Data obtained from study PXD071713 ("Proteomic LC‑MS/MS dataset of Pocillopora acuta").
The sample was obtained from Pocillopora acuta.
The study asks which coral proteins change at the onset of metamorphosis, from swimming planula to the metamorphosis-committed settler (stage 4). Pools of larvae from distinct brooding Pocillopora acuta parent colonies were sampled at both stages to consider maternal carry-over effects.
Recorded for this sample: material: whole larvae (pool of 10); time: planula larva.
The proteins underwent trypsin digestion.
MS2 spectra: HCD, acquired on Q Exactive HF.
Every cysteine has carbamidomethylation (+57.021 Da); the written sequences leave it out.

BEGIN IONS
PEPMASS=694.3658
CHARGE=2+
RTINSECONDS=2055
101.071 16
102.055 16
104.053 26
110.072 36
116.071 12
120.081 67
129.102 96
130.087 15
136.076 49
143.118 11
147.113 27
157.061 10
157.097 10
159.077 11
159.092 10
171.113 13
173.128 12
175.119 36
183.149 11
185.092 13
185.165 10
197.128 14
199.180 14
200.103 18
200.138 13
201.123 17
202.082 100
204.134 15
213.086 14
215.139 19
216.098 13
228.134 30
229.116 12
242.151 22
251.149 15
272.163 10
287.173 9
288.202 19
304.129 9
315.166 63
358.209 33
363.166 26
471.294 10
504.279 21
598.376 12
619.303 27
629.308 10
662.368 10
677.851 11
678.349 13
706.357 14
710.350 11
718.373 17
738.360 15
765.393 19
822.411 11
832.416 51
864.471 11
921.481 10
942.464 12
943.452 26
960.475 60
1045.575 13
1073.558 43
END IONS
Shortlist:
1. SNLLQNVDSELR [confident, 99%]
Matched intensity: 36%; Bonds covered: 9 of 11; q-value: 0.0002; From protein: Enoyl-CoA hydratase domain-containing protein 3, mitochondrial (PMEA_00025090, A0AAU9XKB2); Order not fixed by the main ion series: S1-N2, S9-E10
Matched peaks: 175.119 is y1, 288.202 is y2, 504.279 is y4, 619.303 is y5, 718.373 is y6, 832.416 is y7, 960.475 is y8, 1073.558 is y9, 202.082 is b2, 315.166 is b3, 942.464 is y8-18, 943.452 is y8-17, 287.173 is a3, 101.071 is imm Q, 102.055 is imm E